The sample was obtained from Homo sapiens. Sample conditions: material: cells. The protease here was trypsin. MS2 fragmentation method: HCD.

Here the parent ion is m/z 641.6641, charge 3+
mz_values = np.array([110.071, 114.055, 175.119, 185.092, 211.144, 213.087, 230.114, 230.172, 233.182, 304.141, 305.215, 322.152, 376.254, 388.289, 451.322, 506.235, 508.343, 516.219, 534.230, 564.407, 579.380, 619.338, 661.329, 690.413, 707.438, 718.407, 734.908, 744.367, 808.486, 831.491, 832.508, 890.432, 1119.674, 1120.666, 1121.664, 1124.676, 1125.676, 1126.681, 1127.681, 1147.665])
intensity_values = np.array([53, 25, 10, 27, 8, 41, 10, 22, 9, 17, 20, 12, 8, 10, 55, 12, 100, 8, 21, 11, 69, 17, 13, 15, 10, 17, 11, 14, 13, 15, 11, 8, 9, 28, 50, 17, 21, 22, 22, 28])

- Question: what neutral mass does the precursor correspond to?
  Computed: 1921.970 Da. Method: (m/z − 1.00728) × 3.

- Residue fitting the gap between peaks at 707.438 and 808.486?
  Observed difference: 101.048. Matching residue: threonine (T). Residue mass: 101.048.

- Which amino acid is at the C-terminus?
  Lysine, i.e. K.

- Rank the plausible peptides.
  [Acetyl]-AEPDPSHPLETQAGK[TMTpro] (99%)

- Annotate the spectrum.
  m/z 508.34: y2
m/z 579.38: y3
m/z 451.32: y1
m/z 110.07: immonium H
m/z 213.09: int. PD
m/z 1147.67: y8
m/z 185.09: int. PS
m/z 114.06: b1
m/z 534.23: int. PDPSH
m/z 305.22: whole tag
m/z 304.14: int. PSH-18
m/z 690.41: y4-17
m/z 808.49: y5
m/z 661.33: int. PSHPLE
m/z 322.15: int. PSH
m/z 734.91: y11^2
m/z 230.11: int. TQ
m/z 707.44: y4
m/z 211.14: int. PL

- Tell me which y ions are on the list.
  y1, y2, y3, y4, y5, y8 and y11.

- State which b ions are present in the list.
  b1.

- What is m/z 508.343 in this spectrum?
  At m/z 508.343: y2, corresponding to the last 2 residues (GK), charge 1+.

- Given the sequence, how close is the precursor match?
  Compared with the calculated m/z (641.6641), the error amounts to -0.1 ppm.